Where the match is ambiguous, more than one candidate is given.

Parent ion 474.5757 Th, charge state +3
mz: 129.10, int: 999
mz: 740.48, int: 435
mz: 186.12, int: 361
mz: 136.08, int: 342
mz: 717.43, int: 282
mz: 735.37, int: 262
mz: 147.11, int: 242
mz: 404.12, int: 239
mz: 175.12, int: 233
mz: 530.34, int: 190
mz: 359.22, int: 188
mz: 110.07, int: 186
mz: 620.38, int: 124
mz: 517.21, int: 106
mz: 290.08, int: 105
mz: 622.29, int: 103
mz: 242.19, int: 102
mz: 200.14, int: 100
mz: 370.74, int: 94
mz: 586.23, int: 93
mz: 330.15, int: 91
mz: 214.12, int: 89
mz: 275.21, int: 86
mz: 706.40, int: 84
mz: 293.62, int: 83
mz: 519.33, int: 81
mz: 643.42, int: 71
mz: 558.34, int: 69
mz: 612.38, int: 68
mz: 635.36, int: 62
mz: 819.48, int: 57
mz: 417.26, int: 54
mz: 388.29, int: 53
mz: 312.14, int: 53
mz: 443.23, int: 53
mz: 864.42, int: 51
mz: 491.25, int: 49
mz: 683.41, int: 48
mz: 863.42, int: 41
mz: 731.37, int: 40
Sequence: C[+57.0215]ENLSTPTMLKK (very strong, 99%)
Chemical formula: C59H104N16O20S2
Theoretical neutral mass: 1420.7054 Da
Precursor error: -0.1 ppm
Intensity explained: 46%
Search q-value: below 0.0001
Source protein: Huntingtin (HTT, P42858)
Residues: 1961-1972
Protein's organism: Homo sapiens
Measured neutral mass: 1420.705 Da
Order not shown by the fragments: C1-E2, S5-T6
Fragment matches:
| m/z | ion |
|---|---|
| 147.11 | y1 |
| 275.21 | y2 |
| 388.29 | y3 |
| 519.33 | y4 |
| 620.38 | y5 |
| 717.43 | y6 |
| 359.22 | y6(2+) |
| 290.08 | b2 |
| 404.12 | b3 |
| 517.21 | b4 |
| 129.10 | y1-H2O |
| 586.23 | b5-H2O |
| 312.14 | int PTM-H2O |
| 330.15 | int PTM |
| 443.23 | int PTML |

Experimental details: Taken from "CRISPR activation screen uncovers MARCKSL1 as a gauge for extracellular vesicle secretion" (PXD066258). The analysed material came from Homo sapiens. The protease here was trypsin. Which fragmentation method? HCD.